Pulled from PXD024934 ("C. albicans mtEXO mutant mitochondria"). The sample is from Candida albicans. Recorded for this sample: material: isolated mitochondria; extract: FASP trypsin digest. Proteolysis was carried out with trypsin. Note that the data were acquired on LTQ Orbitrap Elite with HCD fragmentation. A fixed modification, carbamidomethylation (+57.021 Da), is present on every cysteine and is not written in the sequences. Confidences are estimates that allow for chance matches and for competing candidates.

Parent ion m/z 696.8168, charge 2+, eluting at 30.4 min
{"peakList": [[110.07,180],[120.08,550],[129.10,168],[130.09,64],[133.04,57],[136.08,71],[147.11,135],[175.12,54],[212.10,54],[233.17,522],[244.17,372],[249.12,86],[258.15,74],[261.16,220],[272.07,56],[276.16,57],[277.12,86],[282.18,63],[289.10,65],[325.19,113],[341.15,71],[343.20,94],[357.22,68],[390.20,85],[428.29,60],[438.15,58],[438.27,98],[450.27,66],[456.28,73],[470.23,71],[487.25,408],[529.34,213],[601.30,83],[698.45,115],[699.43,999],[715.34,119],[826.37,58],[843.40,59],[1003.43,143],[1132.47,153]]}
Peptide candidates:
1) IFECQNNPNEK, probability 99%
Formula: C58H89N17O21S; Theoretical neutral mass: 1391.6140 Da; Backbone bonds with an ion: 9 of 10; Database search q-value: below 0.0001; From protein: Importin subunit alpha (CAALFM_C500150CA, A0A1D8PMU8); Location: 484-494; Organism: Candida albicans; Measured neutral mass: 1391.619 Da
Peak assignments: 147.11: y_1, 276.16: y_2, 487.25: y_4, 601.30: y_5, 715.34: y_6, 843.40: y_7, 1132.47: y_9, 261.16: b_2, 390.20: b_3, 1003.43: b_8, 129.10: y_1-H2O, 130.09: y_1-NH3, 258.15: y_2-H2O, 470.23: y_4-NH3, 826.37: y_7-NH3, 233.17: a_2, 212.10: internal NP, 249.12: internal FE-CO, 277.12: internal FE, 289.10: internal CQ, 341.15: internal PNE, 120.08: imm. F, 133.04: imm. C(cam)